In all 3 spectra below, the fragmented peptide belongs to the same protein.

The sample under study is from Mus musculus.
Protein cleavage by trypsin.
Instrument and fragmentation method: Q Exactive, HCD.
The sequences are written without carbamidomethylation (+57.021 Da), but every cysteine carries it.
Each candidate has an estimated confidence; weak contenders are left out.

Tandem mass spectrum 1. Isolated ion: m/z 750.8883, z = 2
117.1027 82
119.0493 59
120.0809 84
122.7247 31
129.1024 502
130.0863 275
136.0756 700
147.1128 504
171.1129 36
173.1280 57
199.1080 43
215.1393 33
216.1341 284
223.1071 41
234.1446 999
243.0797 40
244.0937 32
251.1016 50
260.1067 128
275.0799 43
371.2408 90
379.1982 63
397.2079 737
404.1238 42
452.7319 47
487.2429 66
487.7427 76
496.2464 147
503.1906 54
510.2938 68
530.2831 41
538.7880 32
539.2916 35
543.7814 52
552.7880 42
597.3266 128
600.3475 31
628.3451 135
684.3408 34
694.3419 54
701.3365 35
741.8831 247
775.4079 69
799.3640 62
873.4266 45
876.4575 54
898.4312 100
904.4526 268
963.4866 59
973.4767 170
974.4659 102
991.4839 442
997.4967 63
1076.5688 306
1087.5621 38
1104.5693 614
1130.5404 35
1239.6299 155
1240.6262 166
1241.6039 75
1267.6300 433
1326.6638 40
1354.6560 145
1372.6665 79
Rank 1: ITRQEFESIYSK
Estimated confidence: 99%
Annotation: y1 = 147.1128, y2 = 234.1446, y3 = 397.2079, y4 = 510.2938, y5 = 597.3266, y7 = 873.4266, y9 = 1130.5404, y11(2+) = 694.3419, b2 = 215.1393, b3 = 371.2408, b5 = 628.3451, b6 = 775.4079, b7 = 904.4526, b7(2+) = 452.7319, b8 = 991.4839, b8(2+) = 496.2464, b9 = 1104.5693, b9(2+) = 552.7880, b10 = 1267.6300, b11 = 1354.6560, y1-H2O = 129.1024, y1-NH3 = 130.0863, y2-H2O = 216.1341, y3-H2O = 379.1982, b8-H2O = 973.4767, b8-NH3 = 974.4659, b8-H2O(2+) = 487.2429, b9-H2O(2+) = 543.7814, a5 = 600.3475, a7 = 876.4575, a8 = 963.4866, a9 = 1076.5688, a10 = 1239.6299, a11 = 1326.6638, parent-H2O(2+) = 741.8831, YS-CO internal = 223.1071, YS internal = 251.1016, imm(F) = 120.0809, imm(Y) = 136.0756, b8-H2O(2+) M+1 = 487.7427, a10 M+1 = 1240.6262

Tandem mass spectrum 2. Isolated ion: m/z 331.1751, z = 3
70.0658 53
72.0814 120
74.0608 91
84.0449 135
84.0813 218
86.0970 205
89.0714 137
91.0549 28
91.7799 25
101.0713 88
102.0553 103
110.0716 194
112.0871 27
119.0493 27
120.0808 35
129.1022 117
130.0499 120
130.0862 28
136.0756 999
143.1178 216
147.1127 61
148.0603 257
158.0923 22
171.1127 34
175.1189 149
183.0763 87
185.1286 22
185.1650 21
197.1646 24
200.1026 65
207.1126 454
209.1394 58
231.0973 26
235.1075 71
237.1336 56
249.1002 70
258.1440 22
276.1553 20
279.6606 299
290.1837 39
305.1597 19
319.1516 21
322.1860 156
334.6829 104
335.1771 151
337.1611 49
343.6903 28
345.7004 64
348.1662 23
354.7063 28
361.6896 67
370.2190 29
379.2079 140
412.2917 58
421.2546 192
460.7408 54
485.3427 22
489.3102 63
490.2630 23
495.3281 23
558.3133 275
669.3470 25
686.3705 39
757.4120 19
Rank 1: AYAQHVFR
Estimated confidence: 99%
Annotation: y1 = 175.1189, y2 = 322.1860, y3 = 421.2546, y4 = 558.3133, y4(2+) = 279.6606, y5 = 686.3705, y5(2+) = 343.6903, y6 = 757.4120, y6(2+) = 379.2079, y7(2+) = 460.7408, b2 = 235.1075, y1-NH3 = 158.0923, y2-NH3 = 305.1597, y5-NH3 = 669.3470, y5-NH3(2+) = 335.1771, a2 = 207.1126, AQ internal = 200.1026, HV-CO internal = 209.1394, HV internal = 237.1336, AQH internal = 337.1611, imm(V) = 72.0814, imm(Q-NH3) = 84.0449, imm(Q) = 101.0713, imm(H) = 110.0716, imm(R-NH3) = 112.0871, imm(F) = 120.0808, imm(Y) = 136.0756

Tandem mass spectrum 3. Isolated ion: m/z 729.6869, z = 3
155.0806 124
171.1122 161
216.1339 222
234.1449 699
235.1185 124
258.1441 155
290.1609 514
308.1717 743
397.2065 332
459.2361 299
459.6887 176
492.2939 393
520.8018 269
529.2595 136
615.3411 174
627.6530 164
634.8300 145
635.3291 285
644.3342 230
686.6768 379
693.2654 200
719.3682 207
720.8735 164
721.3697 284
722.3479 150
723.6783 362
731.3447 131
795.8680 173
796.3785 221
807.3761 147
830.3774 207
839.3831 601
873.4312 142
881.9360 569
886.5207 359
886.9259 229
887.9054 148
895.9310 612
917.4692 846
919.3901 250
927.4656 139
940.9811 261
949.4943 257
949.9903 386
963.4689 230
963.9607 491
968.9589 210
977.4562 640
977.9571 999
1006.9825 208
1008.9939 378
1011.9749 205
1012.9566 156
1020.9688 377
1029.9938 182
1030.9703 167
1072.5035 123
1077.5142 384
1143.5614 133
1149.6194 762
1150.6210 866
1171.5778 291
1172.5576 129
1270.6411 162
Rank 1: ECPSGRITRQEFESIYSK
Estimated confidence: 99%
Annotation: y2 = 234.1449, y3 = 397.2065, y7 = 873.4312, y16(2+) = 949.4943, b9(2+) = 529.2595, b12(2+) = 731.3447, b13(2+) = 795.8680, b14(2+) = 839.3831, b15(2+) = 895.9310, b16(2+) = 977.4562, b17(2+) = 1020.9688, y2-H2O = 216.1339, y5-H2O(2+) = 290.1609, y16-NH3(2+) = 940.9811, b12-H2O(2+) = 722.3479, b14-H2O(2+) = 830.3774, b15-H2O(2+) = 886.9259, b17-H2O(2+) = 1011.9749, parent-H2O(3+) = 723.6783, y16(2+) M+1 = 949.9903, b16(2+) M+1 = 977.9571

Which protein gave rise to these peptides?
Recoverin (Rcvrn, P34057).

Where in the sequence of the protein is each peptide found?
ECPSGRITRQEFESIYSK (38-55), ITRQEFESIYSK (44-55), AYAQHVFR (64-71).

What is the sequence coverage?
The sequence coverage is 26 of 202 residues, equal to 13%.